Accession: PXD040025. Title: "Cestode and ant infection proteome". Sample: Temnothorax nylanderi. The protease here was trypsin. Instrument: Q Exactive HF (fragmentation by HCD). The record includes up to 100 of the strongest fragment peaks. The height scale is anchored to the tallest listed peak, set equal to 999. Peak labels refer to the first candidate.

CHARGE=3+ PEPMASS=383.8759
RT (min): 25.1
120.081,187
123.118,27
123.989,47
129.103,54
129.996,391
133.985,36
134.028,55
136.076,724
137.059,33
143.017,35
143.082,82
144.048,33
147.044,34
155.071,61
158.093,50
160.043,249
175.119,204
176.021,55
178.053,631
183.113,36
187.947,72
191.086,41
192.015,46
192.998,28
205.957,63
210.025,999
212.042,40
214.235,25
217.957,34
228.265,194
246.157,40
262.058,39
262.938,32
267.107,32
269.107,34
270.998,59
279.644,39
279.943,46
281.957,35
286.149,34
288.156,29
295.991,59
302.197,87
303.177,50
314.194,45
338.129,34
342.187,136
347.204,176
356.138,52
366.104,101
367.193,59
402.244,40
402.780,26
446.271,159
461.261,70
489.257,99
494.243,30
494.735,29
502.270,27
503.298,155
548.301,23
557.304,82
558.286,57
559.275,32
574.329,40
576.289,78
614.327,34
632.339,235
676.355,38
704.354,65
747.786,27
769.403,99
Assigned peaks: y1 +R (175.119); y2 +A (246.157); y3 +T (347.204); y4 +V (446.271); y5 +Q (574.329); b2 +(cam)-RQ (342.187); b3 +F (489.257); b4 +S (576.289); b5 +Q (704.354); y1-17 (158.093); y5-17 (557.304); b4-18 (558.286); b4-18^2+ (279.644); a2 (314.194); a3 (461.261); a5 (676.355); immonium F (120.081)
Assignment: (cam)-RQFSQVTAR (confidence 0.60)